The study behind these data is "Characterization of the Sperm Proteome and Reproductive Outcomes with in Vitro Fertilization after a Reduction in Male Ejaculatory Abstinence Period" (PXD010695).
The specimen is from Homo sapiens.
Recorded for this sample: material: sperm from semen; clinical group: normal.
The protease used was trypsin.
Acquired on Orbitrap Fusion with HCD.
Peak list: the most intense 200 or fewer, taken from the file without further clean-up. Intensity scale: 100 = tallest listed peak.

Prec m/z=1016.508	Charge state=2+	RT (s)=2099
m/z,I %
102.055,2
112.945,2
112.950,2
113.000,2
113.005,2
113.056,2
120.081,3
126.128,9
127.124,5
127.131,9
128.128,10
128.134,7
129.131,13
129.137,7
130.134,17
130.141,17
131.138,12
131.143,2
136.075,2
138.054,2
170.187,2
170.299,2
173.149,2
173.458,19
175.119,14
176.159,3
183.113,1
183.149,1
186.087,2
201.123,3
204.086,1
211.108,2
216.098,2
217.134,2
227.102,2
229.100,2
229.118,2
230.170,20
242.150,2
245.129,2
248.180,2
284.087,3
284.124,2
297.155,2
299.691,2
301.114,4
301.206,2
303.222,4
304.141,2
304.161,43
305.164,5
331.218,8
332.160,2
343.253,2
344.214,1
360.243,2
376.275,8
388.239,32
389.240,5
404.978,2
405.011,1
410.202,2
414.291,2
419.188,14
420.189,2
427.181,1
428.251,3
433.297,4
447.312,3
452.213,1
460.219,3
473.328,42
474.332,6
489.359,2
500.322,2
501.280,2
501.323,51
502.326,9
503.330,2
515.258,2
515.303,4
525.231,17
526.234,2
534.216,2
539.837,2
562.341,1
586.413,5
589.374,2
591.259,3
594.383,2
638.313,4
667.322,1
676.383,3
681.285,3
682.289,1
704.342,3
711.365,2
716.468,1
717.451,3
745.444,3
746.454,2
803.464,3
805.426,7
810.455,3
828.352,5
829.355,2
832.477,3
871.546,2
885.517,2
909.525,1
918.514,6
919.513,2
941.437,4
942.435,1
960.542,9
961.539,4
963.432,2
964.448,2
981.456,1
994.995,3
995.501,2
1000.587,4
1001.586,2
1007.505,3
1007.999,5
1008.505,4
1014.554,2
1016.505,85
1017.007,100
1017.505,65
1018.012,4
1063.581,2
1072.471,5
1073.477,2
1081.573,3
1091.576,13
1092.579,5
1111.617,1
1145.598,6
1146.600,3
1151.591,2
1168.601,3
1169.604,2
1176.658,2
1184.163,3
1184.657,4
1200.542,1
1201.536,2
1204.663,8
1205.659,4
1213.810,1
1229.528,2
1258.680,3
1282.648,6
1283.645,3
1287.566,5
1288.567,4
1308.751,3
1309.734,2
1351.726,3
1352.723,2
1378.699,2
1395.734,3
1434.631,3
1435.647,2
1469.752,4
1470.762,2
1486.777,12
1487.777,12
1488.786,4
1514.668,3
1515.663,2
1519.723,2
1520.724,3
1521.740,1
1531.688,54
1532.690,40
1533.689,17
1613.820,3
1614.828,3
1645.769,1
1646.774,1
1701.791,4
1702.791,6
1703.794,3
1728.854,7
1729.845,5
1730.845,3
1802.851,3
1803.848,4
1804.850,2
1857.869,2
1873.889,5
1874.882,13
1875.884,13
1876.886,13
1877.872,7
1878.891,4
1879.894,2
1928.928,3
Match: [+229.1629]-TGIPFSQMIFFDDER (confidence 0.99)
Molecular formula: C90[13C]4H139N20[15N]O27S | Calculated mass: 2030.9975 Da | Intensity explained: 71% | Backbone bonds with an ion: 14 of 14 | Measured neutral mass: 2031.001 Da
Marked peaks: 1017.007 [precursor^2+ isotope], 1016.505 [precursor^2+], 1017.505 [precursor^2+ 2nd isotope], 1531.688 [y(12)], 501.323 [b(3)], 304.161 [y(2)], 473.328 [a(3)], 1532.690 [y(12) isotope], 388.239 [b(2)], 230.170 [tag ion], 130.141 [reporter], 1533.689 [y(12) 2nd isotope], 130.134 [reporter], 419.188 [y(3)], 175.119 [y(1)], 129.131 [reporter], 1091.576 [b(8)], 131.138 [reporter], 128.128 [reporter], 126.128 [reporter], 127.131 [reporter], 502.326 [b(3) isotope], 960.542 [b(7)], 331.218 [b(1)], 1204.663 [b(9)], 129.137 [reporter], 1728.854 [b(13)], 128.134 [reporter], 474.332 [a(3) isotope], 1702.791 [y(14) isotope], 1287.566 [y(10)], 828.352 [y(6)], 127.124 [reporter], 1729.845 [b(13) isotope], 1007.999 [precursor-17^2+], 305.164 [y(2) isotope], 1072.471 [y(8)], 389.240 [b(2) isotope], 1092.579 [b(8) isotope], 1288.567 [y(10) isotope], 303.222 [a(1)], 1205.659 [b(9) isotope], 1008.505 [precursor-17^2+ isotope], 961.539 [b(7) isotope], 941.437 [y(7)], 1701.791 [y(14)], 1018.012 [precursor^2+ 3rd isotope], 745.444 [b(5)], 1613.820 [b(12)], 1434.631 [y(11)], 460.219 [internal-PFSQ], 1007.505 [precursor-18^2+], 681.285 [y(5)], 1703.794 [y(14) 2nd isotope], 1351.726 [b(10)], 832.477 [b(6)], 1730.845 [b(13) 2nd isotope], 591.259 [internal-PFSQM], 120.081 [imm(F)], 1614.828 [b(12) isotope], 704.342 [internal-PFSQMI], 1514.668 [y(12)-17], 717.451 [a(5)], 1073.477 [y(8) isotope], 534.216 [y(4)], 746.454 [b(5) isotope], 1352.723 [b(10) isotope], 360.243 [a(2)], 102.055 [imm(E)], 217.134 [internal-PF-28], 420.189 [y(3) isotope], 829.355 [y(6) isotope], 332.160 [internal-PFS], 245.129 [internal-PF], 1201.536 [y(9) isotope], 1176.658 [a(9)], 1063.581 [a(8)], 503.330 [b(3) 2nd isotope], 1515.663 [y(12)-17 isotope], 131.143 [reporter], 216.098 [internal-SQ], 942.435 [y(7) isotope], 682.289 [y(5) isotope], 1200.542 [y(9)]